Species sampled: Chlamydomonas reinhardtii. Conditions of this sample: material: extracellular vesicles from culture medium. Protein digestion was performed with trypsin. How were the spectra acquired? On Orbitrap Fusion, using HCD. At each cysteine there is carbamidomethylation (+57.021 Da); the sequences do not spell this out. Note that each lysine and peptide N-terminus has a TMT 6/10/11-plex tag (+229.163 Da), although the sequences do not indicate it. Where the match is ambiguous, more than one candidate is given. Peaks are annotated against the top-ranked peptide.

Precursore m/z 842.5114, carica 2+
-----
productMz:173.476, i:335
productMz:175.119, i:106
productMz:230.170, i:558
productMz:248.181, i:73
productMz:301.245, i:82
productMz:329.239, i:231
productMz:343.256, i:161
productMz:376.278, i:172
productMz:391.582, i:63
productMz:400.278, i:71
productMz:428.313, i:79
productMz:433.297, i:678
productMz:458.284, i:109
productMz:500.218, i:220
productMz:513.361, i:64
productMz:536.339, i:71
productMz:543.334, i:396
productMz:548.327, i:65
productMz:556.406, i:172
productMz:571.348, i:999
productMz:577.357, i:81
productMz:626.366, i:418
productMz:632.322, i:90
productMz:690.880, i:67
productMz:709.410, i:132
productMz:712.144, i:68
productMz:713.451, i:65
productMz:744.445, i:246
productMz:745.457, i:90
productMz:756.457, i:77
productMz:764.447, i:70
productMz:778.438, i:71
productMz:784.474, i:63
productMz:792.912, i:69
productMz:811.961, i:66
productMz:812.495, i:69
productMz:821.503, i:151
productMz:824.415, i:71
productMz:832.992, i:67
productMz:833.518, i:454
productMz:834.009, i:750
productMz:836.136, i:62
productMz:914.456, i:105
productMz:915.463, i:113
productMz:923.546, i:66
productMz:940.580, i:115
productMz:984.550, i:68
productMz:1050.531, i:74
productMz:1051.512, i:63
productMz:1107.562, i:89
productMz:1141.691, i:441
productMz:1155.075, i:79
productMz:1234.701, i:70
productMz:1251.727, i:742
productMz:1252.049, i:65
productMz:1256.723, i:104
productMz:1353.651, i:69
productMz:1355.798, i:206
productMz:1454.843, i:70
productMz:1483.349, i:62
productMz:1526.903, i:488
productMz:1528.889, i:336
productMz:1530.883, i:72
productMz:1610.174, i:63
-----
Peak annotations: 230.170 tag ion, 301.245 a(1), 329.239 b(1), 376.278 y(1), 428.313 b(2), 433.297 y(2), 543.334 b(3), 548.327 y(3), 571.348 y(9) 2+, 626.366 b(10) 2+, 713.451 b(5), 744.445 y(5), 784.474 b(6), 833.518 precursor-H2O 2+, 834.009 precursor-NH3 2+, 923.546 b(7)-NH3, 940.580 b(7), 1141.691 y(9), 1234.701 b(10)-NH3, 1251.727 b(10), 1256.723 y(10), 1355.798 y(11)
Putative peptide: VVDGLARPVDGK, probability 0.99
Chemical formula: C69[13C]8H132N18[15N]2O21 | Explained intensity: 61% | Backbone bonds with an ion: 9 of 11 | From protein: ATP synthase subunit alpha, chloroplastic (atpA, P26526)